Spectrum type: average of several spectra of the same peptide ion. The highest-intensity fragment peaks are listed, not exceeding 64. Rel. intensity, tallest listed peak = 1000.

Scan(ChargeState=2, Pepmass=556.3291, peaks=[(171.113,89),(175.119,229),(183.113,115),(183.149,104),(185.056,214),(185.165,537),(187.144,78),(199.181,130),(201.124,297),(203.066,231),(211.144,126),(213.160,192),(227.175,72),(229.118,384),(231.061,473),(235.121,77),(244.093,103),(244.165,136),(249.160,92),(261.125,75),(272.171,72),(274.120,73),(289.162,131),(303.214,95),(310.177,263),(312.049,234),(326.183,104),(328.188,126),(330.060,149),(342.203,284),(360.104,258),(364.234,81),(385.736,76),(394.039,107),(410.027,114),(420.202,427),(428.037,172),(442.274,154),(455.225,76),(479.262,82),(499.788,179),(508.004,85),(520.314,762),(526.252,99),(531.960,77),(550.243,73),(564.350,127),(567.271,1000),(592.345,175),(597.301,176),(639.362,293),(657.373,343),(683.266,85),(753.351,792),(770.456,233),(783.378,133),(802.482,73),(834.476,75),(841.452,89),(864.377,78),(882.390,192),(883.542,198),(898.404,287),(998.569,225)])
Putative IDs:
1) LDLLHPIYK: 0.99
Modified residues: none | Formula: C54H86N12O13 | Monoisotopic mass: 1110.6437 Da | Share of listed intensity explained: 31% | Backbone bonds with an ion: 6 of 8 | Protein: S-adenosylmethionine synthase (metK, P0A817) | Species: Escherichia coli
Peak annotations: 310.177 [y2]; 520.314 [y4]; 657.373 [y5]; 770.456 [y6]; 385.736 [y6++]; 883.542 [y7]; 442.274 [y7++]; 998.569 [y8]; 499.788 [y8++]; 229.118 [b2]; 342.203 [b3]; 592.345 [b5]; 802.482 [b7]; 201.124 [a2]; 564.350 [a5]; 364.234 [int(LLH)]; 479.262 [int(DLLH)]

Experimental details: Sample: Escherichia coli. Fragmentation type: HCD.